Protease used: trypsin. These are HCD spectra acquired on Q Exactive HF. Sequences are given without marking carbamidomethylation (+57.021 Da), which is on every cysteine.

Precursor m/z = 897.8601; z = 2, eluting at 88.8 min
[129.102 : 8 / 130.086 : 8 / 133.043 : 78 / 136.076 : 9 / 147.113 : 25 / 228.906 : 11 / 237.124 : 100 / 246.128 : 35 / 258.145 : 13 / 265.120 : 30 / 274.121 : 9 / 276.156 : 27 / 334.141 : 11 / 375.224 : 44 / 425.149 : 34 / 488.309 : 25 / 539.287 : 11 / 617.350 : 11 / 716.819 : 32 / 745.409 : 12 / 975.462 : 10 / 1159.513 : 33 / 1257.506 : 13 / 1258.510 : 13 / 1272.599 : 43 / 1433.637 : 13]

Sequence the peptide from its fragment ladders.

With m/z 897.8601 and charge 2+, the precursor has a neutral mass of 1793.706 Da.

y ions, from the C-terminus, starting at water plus a proton (19.018):
y1 147.113: +128.095 = K
y2 276.156: +129.043 = E
y3 375.224: +99.068 = V
y4 488.309: +113.085 = L/I
y5 617.350: +129.041 = E
y6 745.409: +128.059 = Q
y8 975.462: +230.053 = possibly D + D
Whole peptide (MH+) minus the last y ion: 819.25 = residues not identified by this step

Take a proton (1.007) as the start and read the b series from the N-terminus:
b2 265.120: +264.113 = possibly T + Y (order not shown)
b3 425.149: +160.029 = C(+57.02)

Given the precursor mass, the b ion at 425.149 and the y ion at 975.462 break bonds that are 395.11 apart: residues not identified by this step

Partial sequence: (264.113 Da)C(395.11 Da)(230.053 Da)QELVEK. Any L could be I.

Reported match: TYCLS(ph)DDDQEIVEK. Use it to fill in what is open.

264.113 = TY (calculated 264.111)
395.11 = LS(ph)D (calculated 395.109)
230.053 = DD (calculated 230.054)
Its calculated mass is 1793.707 Da, and the precursor gives 1793.706.

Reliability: almost certain
Assigned peaks: a2 237.124, imm(C(cam)) 133.043, y3 375.224, y11-H3PO4 1272.599, CL-CO internal 246.128, b3 425.149, y10-H3PO4 1159.513, y12-H3PO4²⁺ 716.819, b2 265.120, y2 276.156, y4 488.309, y1 147.113, y2-H2O 258.145, y6 745.409, y5 617.350, y8 975.462, imm(Y) 136.076, CL internal 274.121, y1-H2O 129.102, y1-NH3 130.086